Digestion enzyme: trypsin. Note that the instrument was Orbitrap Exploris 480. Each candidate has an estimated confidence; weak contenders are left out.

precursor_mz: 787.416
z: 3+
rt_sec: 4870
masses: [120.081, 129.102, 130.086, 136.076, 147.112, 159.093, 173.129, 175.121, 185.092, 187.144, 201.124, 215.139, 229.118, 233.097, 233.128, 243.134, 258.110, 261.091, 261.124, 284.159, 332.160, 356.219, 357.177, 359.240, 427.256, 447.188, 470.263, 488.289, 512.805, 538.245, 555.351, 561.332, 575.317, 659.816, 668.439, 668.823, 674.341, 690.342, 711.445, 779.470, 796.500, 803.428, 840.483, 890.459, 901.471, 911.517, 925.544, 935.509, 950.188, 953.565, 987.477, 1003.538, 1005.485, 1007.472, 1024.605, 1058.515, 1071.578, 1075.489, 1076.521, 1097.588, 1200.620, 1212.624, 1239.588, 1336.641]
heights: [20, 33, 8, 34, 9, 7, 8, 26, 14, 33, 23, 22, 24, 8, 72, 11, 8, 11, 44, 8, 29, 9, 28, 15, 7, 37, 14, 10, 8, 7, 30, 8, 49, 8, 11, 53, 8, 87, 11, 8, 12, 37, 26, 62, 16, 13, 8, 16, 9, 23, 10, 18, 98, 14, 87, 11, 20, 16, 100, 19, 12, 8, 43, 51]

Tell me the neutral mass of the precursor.
First m/z − 1.00728, then × 3: 2359.226 Da.

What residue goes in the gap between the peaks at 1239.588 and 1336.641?
A gap of 97.053 fits proline (P), residue mass 97.053.

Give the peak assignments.
imm Y = 136.076, y1 = 175.121, a2 = 201.124, internal LE-CO = 215.139, b2 = 229.118, internal PY-CO = 233.128, internal LE = 243.134, internal EQ = 258.110, internal PY = 261.124, internal APY = 332.160, internal LEL = 356.219, b3 = 357.177, y3 = 359.240, internal LELA = 427.256, internal PYAD = 447.188, b4 = 470.263, y4 = 488.289, b9^2+ = 512.805, b10^2+ = 561.332, y5 = 575.317, y12-H2O^2+ = 659.816, y12^2+ = 668.823, y6 = 690.342, b6 = 711.445, y7 = 803.428, b7 = 840.483, y8 = 890.459, b8 = 953.565, y9-H2O = 987.477, y9 = 1005.485, b9 = 1024.605, y10-H2O = 1058.515, y10 = 1076.521, y11 = 1239.588, y12 = 1336.641

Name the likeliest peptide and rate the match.
VEQLKLELAPYADSLDSEALR
Certainty: 99%
Other candidates: -

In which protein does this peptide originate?
Apolipoprotein A-IV (LOC127366627, A0A8C4DA12), residues 137 to 157.

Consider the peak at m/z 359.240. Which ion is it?
The signal at m/z 359.240 corresponds to y3, namely the last 3 residues (ALR), charge 1+.